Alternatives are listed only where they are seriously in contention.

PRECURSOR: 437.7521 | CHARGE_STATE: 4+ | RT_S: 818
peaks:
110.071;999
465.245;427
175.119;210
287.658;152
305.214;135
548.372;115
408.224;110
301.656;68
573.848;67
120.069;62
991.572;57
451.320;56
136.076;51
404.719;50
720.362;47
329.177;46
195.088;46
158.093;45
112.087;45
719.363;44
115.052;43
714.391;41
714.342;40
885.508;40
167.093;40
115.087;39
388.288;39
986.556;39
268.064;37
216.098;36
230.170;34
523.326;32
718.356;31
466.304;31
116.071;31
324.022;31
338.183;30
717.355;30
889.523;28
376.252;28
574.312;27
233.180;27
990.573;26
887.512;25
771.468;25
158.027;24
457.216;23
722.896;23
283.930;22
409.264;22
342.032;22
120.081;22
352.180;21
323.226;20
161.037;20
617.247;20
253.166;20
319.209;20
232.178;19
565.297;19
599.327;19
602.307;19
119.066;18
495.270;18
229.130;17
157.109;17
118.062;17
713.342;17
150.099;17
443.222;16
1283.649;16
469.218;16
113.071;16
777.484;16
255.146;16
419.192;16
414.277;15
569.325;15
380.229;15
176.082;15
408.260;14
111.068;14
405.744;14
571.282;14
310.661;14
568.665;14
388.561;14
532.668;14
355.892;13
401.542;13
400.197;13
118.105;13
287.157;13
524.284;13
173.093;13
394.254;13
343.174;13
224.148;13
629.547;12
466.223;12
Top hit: (+304.21)-CGHTNNLRPK(+304.21), near certain, 99%
Calculated monoisotopic mass: 1746.9809 Da; Precursor mass error: -0.9 ppm; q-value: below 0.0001; Protein match: Ubiquitin-ribosomal protein eL40 fusion protein (UBA52, P62987); Location: 115-124; Protein's organism: Homo sapiens; Precursor neutral mass: 1746.979 Da; Residues whose order the peaks leave open: L7-R8
Interpreted peaks: 451.320: y1, 548.372: y2, 466.304: y5++, 523.326: y6++, 573.848: y7++, 408.224: b1, 465.245: b2, 602.307: b3, 301.656: b3++, 352.180: b4++, 466.223: b6++, 343.174: b4-H2O++, 400.197: b5-H2O++, 457.216: b6-H2O++, 380.229: a1, 574.312: a3, 167.093: internal GH-CO, 195.088: internal GH, 216.098: internal TN, 443.222: internal TNNL, 110.071: immonium H, 112.087: immonium R-NH3, 305.214: whole tag

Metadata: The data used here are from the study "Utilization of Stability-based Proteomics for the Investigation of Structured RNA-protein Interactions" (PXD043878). Material from Homo sapiens was analysed. Sample details: strain: LNCaP; material: nuclear lysate. Proteins were digested with trypsin. Recorded with HCD fragmentation (instrument: Orbitrap Exploris 480).